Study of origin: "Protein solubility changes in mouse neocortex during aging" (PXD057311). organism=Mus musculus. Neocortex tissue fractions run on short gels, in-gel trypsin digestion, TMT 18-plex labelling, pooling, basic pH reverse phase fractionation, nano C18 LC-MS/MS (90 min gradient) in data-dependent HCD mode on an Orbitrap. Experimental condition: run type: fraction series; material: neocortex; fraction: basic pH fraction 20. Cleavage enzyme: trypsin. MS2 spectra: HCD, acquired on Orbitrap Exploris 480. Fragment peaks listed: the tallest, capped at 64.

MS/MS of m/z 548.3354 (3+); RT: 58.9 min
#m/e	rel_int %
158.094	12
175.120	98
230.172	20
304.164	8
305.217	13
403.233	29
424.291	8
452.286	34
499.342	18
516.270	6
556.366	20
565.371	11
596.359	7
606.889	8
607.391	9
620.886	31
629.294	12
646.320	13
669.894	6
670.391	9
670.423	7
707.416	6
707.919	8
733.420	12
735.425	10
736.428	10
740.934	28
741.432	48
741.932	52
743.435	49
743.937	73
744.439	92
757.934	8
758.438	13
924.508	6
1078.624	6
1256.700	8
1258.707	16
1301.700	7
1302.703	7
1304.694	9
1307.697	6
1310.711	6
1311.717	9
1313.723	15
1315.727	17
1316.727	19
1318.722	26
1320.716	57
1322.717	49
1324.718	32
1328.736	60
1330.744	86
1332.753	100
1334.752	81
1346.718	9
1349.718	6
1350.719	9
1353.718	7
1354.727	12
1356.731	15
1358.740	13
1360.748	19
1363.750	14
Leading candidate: (+304.21)-FLK(+304.21)NEVER
Estimated probability: 0.99
Monoisotopic mass: 1641.9699 Da; Intensity explained: 22%; Source protein: Coiled-coil domain-containing protein 6 (Ccdc6, D3YZP9); Position in protein: 257-264; Species: Mus musculus; Precursor neutral mass: 1641.984 Da; Residues whose order the peaks leave open: none
Explained peaks:
175.12 y1
304.16 y2
403.23 y3
646.32 y5
1078.62 y6
596.36 y7(2+)
452.29 b1
565.37 b2
499.34 b3(2+)
556.37 b4(2+)
620.89 b5(2+)
670.42 b6(2+)
158.09 y1-NH3
629.29 y5-NH3
424.29 a1
305.22 whole tag